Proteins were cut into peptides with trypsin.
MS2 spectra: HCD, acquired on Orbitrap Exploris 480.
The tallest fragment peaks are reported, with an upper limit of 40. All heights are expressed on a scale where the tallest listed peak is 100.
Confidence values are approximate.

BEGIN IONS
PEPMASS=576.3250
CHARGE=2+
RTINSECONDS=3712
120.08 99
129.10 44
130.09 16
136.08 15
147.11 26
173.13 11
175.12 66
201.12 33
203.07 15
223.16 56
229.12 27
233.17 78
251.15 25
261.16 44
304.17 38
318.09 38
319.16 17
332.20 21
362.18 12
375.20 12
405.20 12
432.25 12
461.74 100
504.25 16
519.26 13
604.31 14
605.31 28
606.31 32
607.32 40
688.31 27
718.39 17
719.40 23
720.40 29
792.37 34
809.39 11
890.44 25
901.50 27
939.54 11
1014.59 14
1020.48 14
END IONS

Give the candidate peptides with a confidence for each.
HIEVQLLGDK (high)

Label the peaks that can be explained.
ion	m/z
y1-H2O	129.10
y1-NH3	130.09
y1	147.11
a2	223.16
b2	251.15
y3	319.16
b3-H2O	362.18
y4	432.25
b5	607.32
b6	720.40
y8	901.50
y9	1014.59